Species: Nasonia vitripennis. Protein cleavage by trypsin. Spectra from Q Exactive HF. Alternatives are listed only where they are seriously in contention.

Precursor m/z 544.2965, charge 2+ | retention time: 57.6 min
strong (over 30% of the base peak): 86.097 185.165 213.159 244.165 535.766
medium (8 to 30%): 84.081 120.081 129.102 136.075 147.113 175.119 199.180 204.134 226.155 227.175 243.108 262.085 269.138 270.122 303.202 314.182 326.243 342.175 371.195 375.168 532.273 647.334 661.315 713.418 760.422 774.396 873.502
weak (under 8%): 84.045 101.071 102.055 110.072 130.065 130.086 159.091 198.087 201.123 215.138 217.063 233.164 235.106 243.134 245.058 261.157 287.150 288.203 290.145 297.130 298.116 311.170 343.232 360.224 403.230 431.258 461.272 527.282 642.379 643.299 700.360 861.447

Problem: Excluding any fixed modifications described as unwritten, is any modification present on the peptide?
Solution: Modified: yes (oxidation on M1).

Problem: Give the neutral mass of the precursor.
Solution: A neutral mass of 1086.578 Da follows from (m/z − 1.00728) × 2.

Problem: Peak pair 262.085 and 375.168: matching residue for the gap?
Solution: The gap comes to 113.083. The residue that fits is leucine or isoleucine (L/I), residue mass 113.084.

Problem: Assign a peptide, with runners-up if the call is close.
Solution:
1) M(+15.99)NLADALVPK: secure, 99%

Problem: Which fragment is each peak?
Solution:
147.113 y_1
244.165 y_2
343.232 y_3
642.379 y_6
713.418 y_7
262.085 b_2
375.168 b_3
129.102 y_1-H2O
130.086 y_1-NH3
226.155 y_2-H2O
198.087 b_2-CH4SO
245.058 b_2-NH3
311.170 b_3-CH4SO
84.081 K-NH3 immonium
86.097 L/I immonium
Another precursor seems to contribute: LVLLGESAVGK/2 at m/z 543.33, with y_2 204.134, b_2 213.159, y_3 303.202, b_3 326.243, y_5 461.272, y_7 647.334, y_8 760.422, y_9 873.502